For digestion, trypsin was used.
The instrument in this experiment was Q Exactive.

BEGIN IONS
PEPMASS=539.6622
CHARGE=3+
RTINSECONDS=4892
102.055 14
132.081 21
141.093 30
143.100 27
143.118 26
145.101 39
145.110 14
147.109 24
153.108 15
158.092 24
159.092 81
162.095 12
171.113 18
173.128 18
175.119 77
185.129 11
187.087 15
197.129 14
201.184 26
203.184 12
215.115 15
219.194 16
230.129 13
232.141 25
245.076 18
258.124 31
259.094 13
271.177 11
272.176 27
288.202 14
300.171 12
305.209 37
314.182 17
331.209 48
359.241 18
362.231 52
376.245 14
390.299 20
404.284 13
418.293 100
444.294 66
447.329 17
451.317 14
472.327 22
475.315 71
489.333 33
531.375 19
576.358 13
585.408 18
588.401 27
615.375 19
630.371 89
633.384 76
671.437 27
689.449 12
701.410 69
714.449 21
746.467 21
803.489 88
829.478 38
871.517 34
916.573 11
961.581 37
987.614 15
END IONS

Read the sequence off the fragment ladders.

Precursor m/z 539.6622 at 3+ works out to 1615.965 Da neutral mass.

In the y series, reading runs from the C-terminus and begins at water plus a proton (19.018):
y1 175.119: +156.101 = R
y2 232.141: +57.022 = G
y3 331.209: +99.068 = V
y4 444.294: +113.085 = L/I
y5 630.371: +186.077 = W
y6 701.410: +71.039 = A
y8 871.517: +170.107 = maybe A + V, or G + L/I; order not shown
Subtracting the last y ion from MH+: 745.46 = an unassigned stretch

The b series goes from the N-terminus, and its starting value is a proton (1.007):
b1 418.293: +417.286 = L/I with the terminal +304.21
b2 489.333: +71.040 = A
b3 576.358: +87.025 = S
b4 633.384: +57.026 = G
b5 746.467: +113.083 = L/I
b6 803.489: +57.022 = G
b7 916.573: +113.084 = L/I
b8 987.614: +71.041 = A

The peptide assignment is [iTRAQ8plex]-IASGLGLAWIVGR, for which the calculated mass is 1615.972 Da. The ladders do not distinguish L from I.

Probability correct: 0.99
Explained peaks: 143.118 is GL-CO internal, 158.092 is y_1-NH3, 159.092 is imm(W), 171.113 is GL internal, 175.119 is y_1, 185.129 is LA internal, 215.115 is y_2-NH3, 230.129 is AW-CO internal, 232.141 is y_2, 258.124 is AW internal, 272.176 is WI-CO internal, 300.171 is WI internal, 314.182 is y_3-NH3, 331.209 is y_3, 390.299 is a_1, 418.293 is b_1, 444.294 is y_4, 489.333 is b_2, 576.358 is b_3, 615.375 is b_4-H2O, 630.371 is y_5, 633.384 is b_4, 701.410 is y_6, 746.467 is b_5, 803.489 is b_6, 871.517 is y_8, 916.573 is b_7, 987.614 is b_8